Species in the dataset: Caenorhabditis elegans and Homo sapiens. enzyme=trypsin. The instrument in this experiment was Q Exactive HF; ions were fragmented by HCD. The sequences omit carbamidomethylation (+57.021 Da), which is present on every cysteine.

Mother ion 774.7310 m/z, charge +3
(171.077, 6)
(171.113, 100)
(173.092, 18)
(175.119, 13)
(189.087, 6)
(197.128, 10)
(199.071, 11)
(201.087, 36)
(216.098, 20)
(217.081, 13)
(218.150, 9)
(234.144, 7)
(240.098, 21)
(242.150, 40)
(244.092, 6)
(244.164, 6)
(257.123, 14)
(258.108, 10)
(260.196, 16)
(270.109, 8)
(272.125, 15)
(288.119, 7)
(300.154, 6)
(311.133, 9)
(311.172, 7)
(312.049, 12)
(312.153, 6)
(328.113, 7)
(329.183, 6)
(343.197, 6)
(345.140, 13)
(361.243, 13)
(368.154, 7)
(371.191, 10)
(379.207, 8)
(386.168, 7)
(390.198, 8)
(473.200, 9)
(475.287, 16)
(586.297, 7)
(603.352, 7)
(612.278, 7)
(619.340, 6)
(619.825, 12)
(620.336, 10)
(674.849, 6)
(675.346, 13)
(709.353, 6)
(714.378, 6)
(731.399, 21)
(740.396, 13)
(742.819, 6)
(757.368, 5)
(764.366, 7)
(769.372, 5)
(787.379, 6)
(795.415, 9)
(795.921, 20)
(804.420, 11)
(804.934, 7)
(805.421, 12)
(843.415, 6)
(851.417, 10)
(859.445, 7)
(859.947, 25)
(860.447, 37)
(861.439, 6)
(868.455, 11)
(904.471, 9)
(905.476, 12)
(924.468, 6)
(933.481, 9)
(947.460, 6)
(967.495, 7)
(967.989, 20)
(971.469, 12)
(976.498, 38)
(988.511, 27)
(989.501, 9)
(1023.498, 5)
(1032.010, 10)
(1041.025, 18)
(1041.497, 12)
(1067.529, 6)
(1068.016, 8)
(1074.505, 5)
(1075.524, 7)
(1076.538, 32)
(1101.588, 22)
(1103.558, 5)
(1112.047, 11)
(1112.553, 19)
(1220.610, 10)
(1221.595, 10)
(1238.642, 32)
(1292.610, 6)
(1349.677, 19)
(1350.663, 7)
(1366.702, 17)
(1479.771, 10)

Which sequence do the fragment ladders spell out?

The neutral mass of the precursor (m/z 774.7310, 3+) is 2321.171 Da.

From the C-terminus, the y series, with water plus one proton (19.018) as its origin:
y2 260.196: +241.178 = maybe K + L/I; order not shown
y3 361.243: +101.047 = T
y4 475.287: +114.044 = N
y5 603.352: +128.065 = Q
y6 731.399: +128.047 = Q
y7 860.447: +129.048 = E
y8 988.511: +128.064 = Q
y9 1101.588: +113.077 = L/I
y10 1238.642: +137.054 = H
y11 1366.702: +128.060 = Q
y12 1479.771: +113.069 = L/I
MH+ exceeds the last y ion by 842.41, corresponding to residues not identified by this step

b series, read from the N-terminus, starting from a proton (1.007):
b2 171.113: +170.106 = maybe A + V, or G + L/I; order not shown
b3 242.150: +71.037 = A
b4 371.191: +129.041 = E
b? 1221.595: +850.404 = residues not identified by this step

Given the precursor mass, the b ion at 371.191 and the y ion at 1479.771 break bonds that are 472.22 apart: residues not identified by this step

That gives [gap 170.106]AE[gap 472.22]LQHLQEQQNT[gap 241.178]; these steps do not settle the rest. Each L may be isoleucine.

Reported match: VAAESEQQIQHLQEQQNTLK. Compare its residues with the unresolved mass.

VA weighs 170.106, for the gap of 170.106.
SEQQ weighs 472.192, for the gap of 472.22.
LK weighs 241.179, for the gap of 241.178.
The whole peptide comes to 2321.161 Da, against 2321.171 measured.

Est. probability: 99%
Ions assigned:
- b2, 171.113
- internal AE-28, 173.092
- internal ES-28, 189.087
- internal ES-18, 199.071
- internal AE, 201.087
- internal NT, 216.098
- internal ES, 217.081
- internal EQ-18, 240.098
- b3, 242.150
- internal QQ, 257.123
- internal EQ, 258.108
- y2, 260.196
- internal AES-18, 270.109
- internal AAE, 272.125
- internal AES, 288.119
- internal NTL-18, 311.172
- internal NTL, 329.183
- a4, 343.197
- internal SEQ, 345.140
- y3, 361.243
- internal EQQ-18, 368.154
- b4, 371.191
- internal IQH, 379.207
- internal EQQ, 386.168
- internal SEQQ, 473.200
- y4, 475.287
- y5, 603.352
- y10^2, 619.825
- y11-18^2, 674.849
- y11-17^2, 675.346
- y6-17, 714.378
- y6, 731.399
- y12^2, 740.396
- b14-18^2, 787.379
- y13-18^2, 795.415
- y13-17^2, 795.921
- y13^2, 804.420
- y7-17, 843.415
- b15-18^2, 851.417
- y14-18^2, 859.445
- y14-17^2, 859.947
- y7, 860.447
- y14^2, 868.455
- y15-17^2, 924.468
- y16-18^2, 967.495
- y16-17^2, 967.989
- y8-17, 971.469
- y16^2, 976.498
- y8, 988.511
- b18-17^2, 1023.498
- b18^2, 1032.010
- y17^2, 1041.025
- y18-18^2, 1067.529
- y18-17^2, 1068.016
- y18^2, 1076.538
- y9, 1101.588
- y19-17^2, 1103.558
- y19^2, 1112.047
- y19^2 13C, 1112.553
- b11, 1221.595
- y10, 1238.642
- y11-17, 1349.677
- y11, 1366.702
- y12, 1479.771